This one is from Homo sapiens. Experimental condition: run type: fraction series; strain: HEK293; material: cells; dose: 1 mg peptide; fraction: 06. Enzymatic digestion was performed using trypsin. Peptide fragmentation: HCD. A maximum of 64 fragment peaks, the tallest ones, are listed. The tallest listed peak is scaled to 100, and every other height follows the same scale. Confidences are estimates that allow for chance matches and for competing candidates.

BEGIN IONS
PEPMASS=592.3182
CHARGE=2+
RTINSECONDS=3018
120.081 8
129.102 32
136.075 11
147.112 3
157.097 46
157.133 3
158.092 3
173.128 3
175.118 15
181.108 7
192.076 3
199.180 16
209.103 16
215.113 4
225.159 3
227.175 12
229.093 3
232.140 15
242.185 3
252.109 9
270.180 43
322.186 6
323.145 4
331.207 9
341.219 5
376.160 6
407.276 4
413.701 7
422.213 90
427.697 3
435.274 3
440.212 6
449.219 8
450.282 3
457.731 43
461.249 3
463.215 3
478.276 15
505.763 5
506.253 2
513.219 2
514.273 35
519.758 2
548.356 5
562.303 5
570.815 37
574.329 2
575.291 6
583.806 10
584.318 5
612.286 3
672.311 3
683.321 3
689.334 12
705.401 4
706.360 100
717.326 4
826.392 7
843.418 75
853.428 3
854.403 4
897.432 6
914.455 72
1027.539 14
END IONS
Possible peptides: {"(carb)-ILAHNNFVGR": 0.99}
Modified residues: carbamylation on the N-terminus; Elemental formula: C52H82N18O14; Theoretical neutral mass: 1182.6258 Da; Mass error: -3.3 ppm; Matched intensity: 83%; Observed mass: 1182.622 Da; Stretches of unproven order: none
Explained peaks: 175.118 y1 +R, 232.140 y2 +G, 331.207 y3 +V, 843.418 y7, 422.213 y7++, 914.455 y8 +A, 457.731 y8++, 1027.539 y9 +L, 514.273 y9++, 157.097 b1 +(carb)-I, 270.180 b2 +L, 341.219 b3 +A, 478.276 b4 +H, 706.360 b6 +NN, 853.428 b7 +F, 158.092 y1-NH3, 215.113 y2-NH3, 461.249 y4-NH3, 826.392 y7-NH3, 413.701 y7-NH3++, 897.432 y8-NH3, 449.219 y8-NH3++, 505.763 y9-NH3++, 575.291 b5-NH3, 689.334 b6-NH3, 129.102 a1, 242.185 a2, 450.282 a4, 583.806 parent-NH3++, 181.108 internal AH-CO, 209.103 internal AH, 229.093 internal NN, 252.109 internal HN, 322.186 internal LAH, 323.145 internal AHN, 376.160 internal NNF, 513.219 internal HNNF, 120.081 imm F